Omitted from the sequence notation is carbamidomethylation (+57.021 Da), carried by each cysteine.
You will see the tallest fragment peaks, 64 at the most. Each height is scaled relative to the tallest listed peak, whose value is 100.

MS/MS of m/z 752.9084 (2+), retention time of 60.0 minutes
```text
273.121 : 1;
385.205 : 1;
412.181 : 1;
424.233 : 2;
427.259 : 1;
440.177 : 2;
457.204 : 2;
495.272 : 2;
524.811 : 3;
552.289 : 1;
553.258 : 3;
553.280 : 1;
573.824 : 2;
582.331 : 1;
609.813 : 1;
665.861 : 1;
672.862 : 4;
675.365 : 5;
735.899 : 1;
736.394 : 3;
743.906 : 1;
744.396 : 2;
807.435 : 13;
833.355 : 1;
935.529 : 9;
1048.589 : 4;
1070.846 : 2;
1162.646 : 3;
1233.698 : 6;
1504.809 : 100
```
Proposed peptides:
1. GVDANLKAEIATFR [high, 99%]
PTMs: none | Chemical formula: C66H109N19O21 | Monoisotopic mass: 1503.8045 Da | Share of listed intensity explained: 83% | Cleavages seen: 7 of 13
Identified fragments: 736.394: y6; 807.435: y7; 935.529: y8; 524.811: y9^2+; 1162.646: y10; 1233.698: y11; 457.204: b5; 665.861: b13^2+; 440.177: b5-NH3; 553.258: b6-NH3; 743.906: parent-H2O^2+; 744.396: parent-NH3^2+; 1504.809: parent; 385.205: AEIA internal

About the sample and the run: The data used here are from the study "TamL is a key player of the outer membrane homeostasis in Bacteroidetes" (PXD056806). The origin of the sample is Flavobacterium johnsoniae. The sample: medium: CYE medium. Digest: trypsin. Acquisition was done on timsTOF Pro.